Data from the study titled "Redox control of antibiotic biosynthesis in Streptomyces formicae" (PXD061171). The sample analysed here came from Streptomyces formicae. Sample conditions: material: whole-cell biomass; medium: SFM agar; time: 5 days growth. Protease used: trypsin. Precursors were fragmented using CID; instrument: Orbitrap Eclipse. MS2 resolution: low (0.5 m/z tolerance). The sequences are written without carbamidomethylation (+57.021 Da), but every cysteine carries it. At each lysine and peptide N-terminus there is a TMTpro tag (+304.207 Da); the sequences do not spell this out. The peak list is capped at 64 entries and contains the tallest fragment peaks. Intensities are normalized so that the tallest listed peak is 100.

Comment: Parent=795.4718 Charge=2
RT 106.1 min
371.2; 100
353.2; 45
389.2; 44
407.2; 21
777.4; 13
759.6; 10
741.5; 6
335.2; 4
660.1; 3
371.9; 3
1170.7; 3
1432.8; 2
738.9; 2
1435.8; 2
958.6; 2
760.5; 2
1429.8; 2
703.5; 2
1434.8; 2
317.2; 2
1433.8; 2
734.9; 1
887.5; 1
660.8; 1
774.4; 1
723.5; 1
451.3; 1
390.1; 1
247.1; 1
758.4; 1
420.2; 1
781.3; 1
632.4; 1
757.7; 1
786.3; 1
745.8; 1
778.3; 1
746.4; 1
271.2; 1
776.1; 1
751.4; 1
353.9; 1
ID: DVLAAIATGLWR (0.90)
Calculated mass: 1588.9262 Da; Error: +1.8 ppm; Backbone bonds with an ion: 1 of 11; Protein: protein-serine/threonine phosphatase (KY5_4151c, A0A291QBT6); Measured neutral mass: 1588.929 Da; Residues the ladder does not order: V2-R12
Peaks accounted for: 1170.7 is y11